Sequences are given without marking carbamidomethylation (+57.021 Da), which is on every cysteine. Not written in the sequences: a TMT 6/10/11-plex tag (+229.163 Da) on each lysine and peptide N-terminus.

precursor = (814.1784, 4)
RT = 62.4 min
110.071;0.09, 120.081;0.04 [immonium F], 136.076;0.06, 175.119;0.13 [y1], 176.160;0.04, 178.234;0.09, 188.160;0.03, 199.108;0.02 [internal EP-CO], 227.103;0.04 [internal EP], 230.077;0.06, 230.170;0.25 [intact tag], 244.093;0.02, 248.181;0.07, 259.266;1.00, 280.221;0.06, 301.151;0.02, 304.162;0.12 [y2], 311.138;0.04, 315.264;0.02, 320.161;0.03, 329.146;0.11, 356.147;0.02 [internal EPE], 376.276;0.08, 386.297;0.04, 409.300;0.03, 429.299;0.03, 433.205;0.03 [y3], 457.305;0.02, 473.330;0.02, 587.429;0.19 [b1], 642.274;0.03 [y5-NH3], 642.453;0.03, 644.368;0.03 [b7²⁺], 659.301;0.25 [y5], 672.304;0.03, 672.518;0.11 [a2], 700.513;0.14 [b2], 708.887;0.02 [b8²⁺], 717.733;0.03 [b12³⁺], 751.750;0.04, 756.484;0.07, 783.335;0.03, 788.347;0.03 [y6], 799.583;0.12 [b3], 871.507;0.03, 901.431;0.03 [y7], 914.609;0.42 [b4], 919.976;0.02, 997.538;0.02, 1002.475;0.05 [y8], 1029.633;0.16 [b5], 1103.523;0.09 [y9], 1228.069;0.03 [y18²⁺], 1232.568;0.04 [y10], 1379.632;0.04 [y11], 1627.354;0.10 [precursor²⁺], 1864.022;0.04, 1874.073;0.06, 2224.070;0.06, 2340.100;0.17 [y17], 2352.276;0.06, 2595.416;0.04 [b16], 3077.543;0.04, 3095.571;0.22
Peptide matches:
  KIVDDEEETKFETTLEPEEER | 99%
Mods: only the fixed ones
Calculated mass: 3252.6858 Da
Mass error: -0.4 ppm
Explained intensity: 50%
Cleavages seen: 17 of 20
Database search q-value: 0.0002
Protein match: Uncharacterized protein YtxO (ytxO, P46916)
Residues: 74-94
Order not fixed by the main ion series: T9-K10, P17-E18

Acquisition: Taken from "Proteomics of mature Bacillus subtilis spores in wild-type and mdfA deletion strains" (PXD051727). Origin (species): Bacillus subtilis PY79. Experimental condition: strain: PY79; material: mature spores; extract: high pH reversed-phase peptide fraction; fraction: 1. Cleaved with trypsin. Mass spectrometer used: Orbitrap Fusion.